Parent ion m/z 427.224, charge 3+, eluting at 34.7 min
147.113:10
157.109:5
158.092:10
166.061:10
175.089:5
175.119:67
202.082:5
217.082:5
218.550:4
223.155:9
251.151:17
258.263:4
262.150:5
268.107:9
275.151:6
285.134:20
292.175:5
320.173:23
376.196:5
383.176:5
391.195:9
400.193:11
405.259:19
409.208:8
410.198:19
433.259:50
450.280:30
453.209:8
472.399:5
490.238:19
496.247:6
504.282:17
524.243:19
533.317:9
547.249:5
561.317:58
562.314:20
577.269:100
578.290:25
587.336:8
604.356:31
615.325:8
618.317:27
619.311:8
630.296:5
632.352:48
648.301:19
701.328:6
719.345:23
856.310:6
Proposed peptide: RYLQAASNNSR
Conf.: confident, 99%
Next best: none close
Modifications: none; Elemental formula: C52H86N20O18; Theoretical neutral mass: 1278.6429 Da; Matched intensity: 61%; Cleavages seen: 9 of 10; Observed mass: 1278.650 Da; Order not shown by the fragments: R1-Y2
Peak annotations: {"157.109": "y1-H2O", "158.092": "y1-NH3", "175.119": "y1", "202.082": "internal SN", "262.150": "y2", "292.175": "a2", "320.173": "b2", "376.196": "y3", "405.259": "a3", "433.259": "b3", "490.238": "y4", "533.317": "a4", "561.317": "b4", "577.269": "y5", "604.356": "a5", "615.325": "b5-NH3", "630.296": "y6-H2O", "632.352": "b5", "648.301": "y6", "701.328": "y7-H2O", "719.345": "y7"}

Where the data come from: The sample was sourced from Homo sapiens. The study asks how loss of the E3 ubiquitin ligase TRAF7, mutated in meningioma, rewires the proteome of primary meningeal cells. These shotgun proteome runs likely compare TRAF7 knockdown (shTRAF7) with GFP control knockdown (shGFP), in triplicate. Sample conditions: material: primary meningeal cells; extract: tryptic digest, total proteome. The sample was digested using trypsin. Data acquired on Q Exactive HF.